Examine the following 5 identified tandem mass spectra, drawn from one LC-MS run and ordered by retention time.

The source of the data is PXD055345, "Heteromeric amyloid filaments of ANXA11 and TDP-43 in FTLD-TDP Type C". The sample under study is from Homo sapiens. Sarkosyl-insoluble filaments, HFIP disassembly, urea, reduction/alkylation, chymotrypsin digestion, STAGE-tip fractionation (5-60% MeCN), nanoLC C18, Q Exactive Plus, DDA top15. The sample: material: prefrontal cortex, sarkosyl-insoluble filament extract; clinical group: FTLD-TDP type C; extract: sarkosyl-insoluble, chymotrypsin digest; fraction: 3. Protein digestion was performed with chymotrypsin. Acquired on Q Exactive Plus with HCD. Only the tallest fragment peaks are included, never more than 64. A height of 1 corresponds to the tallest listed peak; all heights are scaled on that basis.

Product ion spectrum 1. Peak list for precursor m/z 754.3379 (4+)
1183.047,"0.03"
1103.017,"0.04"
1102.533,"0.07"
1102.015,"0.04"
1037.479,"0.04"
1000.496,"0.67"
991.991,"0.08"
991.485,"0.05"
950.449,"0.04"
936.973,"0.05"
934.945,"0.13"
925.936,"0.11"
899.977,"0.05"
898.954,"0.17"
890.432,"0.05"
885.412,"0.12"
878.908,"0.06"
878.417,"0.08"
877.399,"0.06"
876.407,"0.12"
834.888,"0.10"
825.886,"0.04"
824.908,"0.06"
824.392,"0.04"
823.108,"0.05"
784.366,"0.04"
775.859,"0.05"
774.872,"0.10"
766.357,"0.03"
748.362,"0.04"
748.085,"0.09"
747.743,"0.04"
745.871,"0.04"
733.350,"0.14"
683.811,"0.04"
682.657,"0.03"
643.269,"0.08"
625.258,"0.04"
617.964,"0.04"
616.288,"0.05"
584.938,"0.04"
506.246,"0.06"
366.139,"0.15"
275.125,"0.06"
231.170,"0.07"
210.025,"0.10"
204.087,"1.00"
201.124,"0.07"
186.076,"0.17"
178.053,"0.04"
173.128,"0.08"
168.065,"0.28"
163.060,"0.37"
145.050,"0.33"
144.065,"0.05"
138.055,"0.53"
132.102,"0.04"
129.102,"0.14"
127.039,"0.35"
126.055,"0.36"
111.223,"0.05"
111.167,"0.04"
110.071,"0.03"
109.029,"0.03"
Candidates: {"HHSGHSPPISSQN[+1216.4229]VTVL at M+1": "90%"}
Monoisotopic mass: 3012.3194 Da | Observed mass: 3013.322 Da (M+1 peak)
Assigned peaks: 204.09: oxonium HexNAc | 1000.50: Y1²⁺ | 138.06: oxonium HexNAc fragment | 168.07: oxonium HexNAc-2H2O | 186.08: oxonium HexNAc-H2O | 898.95: Y0²⁺ | 366.14: oxonium HexHexNAc | 733.35: b14²⁺ | 774.87: b15-H2O²⁺ | 643.27: b6 | 173.13: int(IS-CO) | 201.12: int(IS) | 231.17: y2 | 275.13: b2 | 144.07: oxonium HexNAc fragment | 683.81: b13²⁺ | 132.10: y1 | 950.45: b9 | 625.26: b6-H2O | 110.07: Imm-H

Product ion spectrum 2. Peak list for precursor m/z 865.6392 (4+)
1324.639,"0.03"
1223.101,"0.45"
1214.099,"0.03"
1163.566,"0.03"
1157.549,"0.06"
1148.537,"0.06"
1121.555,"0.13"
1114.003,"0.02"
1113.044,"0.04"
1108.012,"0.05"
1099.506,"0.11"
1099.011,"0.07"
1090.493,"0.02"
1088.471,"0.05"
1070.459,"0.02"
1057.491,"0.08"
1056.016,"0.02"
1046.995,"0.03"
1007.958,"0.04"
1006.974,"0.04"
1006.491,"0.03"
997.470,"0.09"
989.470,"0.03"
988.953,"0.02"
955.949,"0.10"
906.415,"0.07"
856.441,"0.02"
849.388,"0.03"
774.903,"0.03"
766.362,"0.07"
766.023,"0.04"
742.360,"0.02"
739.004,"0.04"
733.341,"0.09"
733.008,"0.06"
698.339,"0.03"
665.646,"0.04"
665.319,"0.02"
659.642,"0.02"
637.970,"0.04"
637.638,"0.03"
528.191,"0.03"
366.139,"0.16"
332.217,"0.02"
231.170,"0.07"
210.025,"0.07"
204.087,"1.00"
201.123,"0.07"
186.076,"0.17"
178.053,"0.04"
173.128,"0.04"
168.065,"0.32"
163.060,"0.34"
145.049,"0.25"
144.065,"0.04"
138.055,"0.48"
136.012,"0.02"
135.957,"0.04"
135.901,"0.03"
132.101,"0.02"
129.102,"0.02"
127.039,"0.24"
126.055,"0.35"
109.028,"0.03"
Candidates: {"TC[+57.0215]ALHHSGHSPPISSQN[+1216.4229]VTVL at M+1": "90%"}
Monoisotopic mass: 3457.5189 Da | Observed mass: 3458.528 Da (M+1 peak)
Assigned peaks: 204.09: oxonium HexNAc | 138.06: oxonium HexNAc fragment | 1223.10: Y1²⁺ | 168.07: oxonium HexNAc-2H2O | 186.08: oxonium HexNAc-H2O | 366.14: oxonium HexHexNAc | 1121.56: Y0²⁺ | 955.95: b18²⁺ | 997.47: b19-H2O²⁺ | 231.17: y2 | 906.42: b17²⁺ | 201.12: int(IS) | 1088.47: b10 | 144.07: oxonium HexNAc fragment | 173.13: int(IS-CO) | 637.97: b18³⁺ iso1 | 698.34: b13²⁺ | 1324.64: Y2²⁺ | 1047.00: b20-H2O²⁺ | 849.39: b16²⁺ | 1006.49: b19²⁺ | 528.19: oxonium Hex2HexNAc | 637.64: b18³⁺ | 1056.02: b20²⁺ | 332.22: y3 | 132.10: y1 | 1070.46: b10-H2O

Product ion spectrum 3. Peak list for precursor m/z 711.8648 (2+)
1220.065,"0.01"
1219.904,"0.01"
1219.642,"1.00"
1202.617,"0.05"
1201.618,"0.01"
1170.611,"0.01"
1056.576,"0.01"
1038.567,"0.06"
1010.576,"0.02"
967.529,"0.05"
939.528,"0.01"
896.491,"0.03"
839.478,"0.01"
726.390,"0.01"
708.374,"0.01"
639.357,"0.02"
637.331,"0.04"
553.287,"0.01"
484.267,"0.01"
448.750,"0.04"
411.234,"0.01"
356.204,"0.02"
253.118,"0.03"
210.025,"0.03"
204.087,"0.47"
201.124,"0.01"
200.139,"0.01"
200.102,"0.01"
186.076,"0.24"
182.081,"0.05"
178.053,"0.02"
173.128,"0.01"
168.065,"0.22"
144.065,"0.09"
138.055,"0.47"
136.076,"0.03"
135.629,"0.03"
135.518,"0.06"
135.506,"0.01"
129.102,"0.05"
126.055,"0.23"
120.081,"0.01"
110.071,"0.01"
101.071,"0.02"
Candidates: {"RAQPSVSLGAAY, carrying O-linked sugar of composition HexNAc1 (+203.079 Da) at an undetermined site": "90%"}
Observed mass: 1421.715 Da
Assigned peaks: 1219.64: Y0 | 138.06: oxonium HexNAc fragment | 204.09: oxonium HexNAc | 186.08: oxonium HexNAc-H2O | 168.07: oxonium HexNAc-2H2O | 144.07: oxonium HexNAc fragment | 1038.57: b11 | 182.08: y1 | 967.53: b10 | 448.75: b9²⁺ | 253.12: y2 | 896.49: b9 | 136.08: Imm-Y | 639.36: b6 | 1010.58: a11 | 356.20: b3 | 101.07: Imm-Q | 839.48: b8 | 726.39: b7 | 200.10: int(AQ) | 484.27: b10²⁺ | 411.23: b8-H2O²⁺ | 201.12: int(SL) | 173.13: int(SL-CO) | 708.37: b7-H2O

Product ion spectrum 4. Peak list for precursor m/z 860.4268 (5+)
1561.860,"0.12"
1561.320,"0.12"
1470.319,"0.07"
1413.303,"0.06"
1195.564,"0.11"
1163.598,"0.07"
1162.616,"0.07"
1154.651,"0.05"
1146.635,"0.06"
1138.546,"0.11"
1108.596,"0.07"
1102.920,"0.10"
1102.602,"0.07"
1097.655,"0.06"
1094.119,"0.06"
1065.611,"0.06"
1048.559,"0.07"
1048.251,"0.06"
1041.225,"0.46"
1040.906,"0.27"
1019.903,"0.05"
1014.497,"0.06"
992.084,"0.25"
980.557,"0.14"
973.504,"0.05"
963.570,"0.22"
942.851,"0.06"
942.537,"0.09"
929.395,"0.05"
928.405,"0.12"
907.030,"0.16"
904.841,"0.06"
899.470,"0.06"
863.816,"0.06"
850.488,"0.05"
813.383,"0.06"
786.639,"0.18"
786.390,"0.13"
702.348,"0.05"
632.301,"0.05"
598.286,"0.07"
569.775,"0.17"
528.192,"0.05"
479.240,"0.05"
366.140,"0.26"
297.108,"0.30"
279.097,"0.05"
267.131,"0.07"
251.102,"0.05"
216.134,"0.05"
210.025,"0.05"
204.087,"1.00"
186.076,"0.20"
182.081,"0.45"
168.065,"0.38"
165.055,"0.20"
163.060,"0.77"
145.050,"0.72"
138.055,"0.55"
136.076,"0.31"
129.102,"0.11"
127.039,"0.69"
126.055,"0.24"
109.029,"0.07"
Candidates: {"SKTVIGKARLNN[+1378.4757]ITIIGPLDM[+15.9949]KQIDY at M+2": "90%"}
Monoisotopic mass: 4295.0864 Da | Observed mass: 4297.098 Da (M+2 peak)
Assigned peaks: 204.09: oxonium HexNAc | 138.06: oxonium HexNAc fragment | 182.08: y1 | 168.07: oxonium HexNAc-2H2O | 136.08: Imm-Y | 297.11: y2 | 1040.91: Y1³⁺ | 366.14: oxonium HexHexNAc | 186.08: oxonium HexNAc-H2O | 569.78: y9²⁺ | 928.41: y7 | 1195.56: y10 | 1138.55: y9 | 1108.60: Y2³⁺ | 1162.62: Y3³⁺ | 598.29: y10²⁺ | 1102.60: y19²⁺ | 813.38: y6 | 528.19: oxonium Hex2HexNAc | 279.10: y2-H2O | 216.13: b2

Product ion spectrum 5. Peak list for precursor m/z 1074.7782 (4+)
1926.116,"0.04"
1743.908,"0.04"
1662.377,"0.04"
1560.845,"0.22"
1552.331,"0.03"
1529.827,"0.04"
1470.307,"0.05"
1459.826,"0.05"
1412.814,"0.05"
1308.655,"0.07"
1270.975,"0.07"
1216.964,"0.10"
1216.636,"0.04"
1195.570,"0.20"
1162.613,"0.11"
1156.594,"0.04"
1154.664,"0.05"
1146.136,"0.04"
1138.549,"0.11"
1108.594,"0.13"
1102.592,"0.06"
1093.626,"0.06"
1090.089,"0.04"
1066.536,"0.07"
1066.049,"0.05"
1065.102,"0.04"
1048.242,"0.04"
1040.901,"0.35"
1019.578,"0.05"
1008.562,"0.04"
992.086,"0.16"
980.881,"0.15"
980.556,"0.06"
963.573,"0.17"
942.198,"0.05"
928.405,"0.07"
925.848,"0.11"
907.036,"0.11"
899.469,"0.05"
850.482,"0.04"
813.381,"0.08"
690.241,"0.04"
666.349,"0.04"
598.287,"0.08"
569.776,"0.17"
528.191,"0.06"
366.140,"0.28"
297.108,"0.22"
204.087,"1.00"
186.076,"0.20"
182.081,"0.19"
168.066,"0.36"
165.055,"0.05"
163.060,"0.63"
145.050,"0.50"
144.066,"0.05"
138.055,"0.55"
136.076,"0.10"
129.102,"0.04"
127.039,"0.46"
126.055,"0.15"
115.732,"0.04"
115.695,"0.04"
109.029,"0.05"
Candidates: {"SKTVIGKARLNN[+1378.4757]ITIIGPLDM[+15.9949]KQIDY": "90%"}
Monoisotopic mass: 4295.0864 Da | Observed mass: 4295.084 Da
Assigned peaks: 204.09: oxonium HexNAc | 138.06: oxonium HexNAc fragment | 168.07: oxonium HexNAc-2H2O | 1040.90: Y1³⁺ | 366.14: oxonium HexHexNAc | 297.11: y2 | 1560.85: Y1²⁺ | 1195.57: y10 | 186.08: oxonium HexNAc-H2O | 182.08: y1 | 569.78: y9²⁺ | 1108.59: Y2³⁺ | 1162.61: Y3³⁺ | 1138.55: y9 | 136.08: Imm-Y | 1216.96: Y4³⁺ iso1 | 598.29: y10²⁺ | 813.38: y6 | 1308.66: y11 | 928.41: y7 | 528.19: oxonium Hex2HexNAc | 1102.59: y19²⁺ | 144.07: oxonium HexNAc fragment | 1216.64: Y4³⁺ | 666.35: y5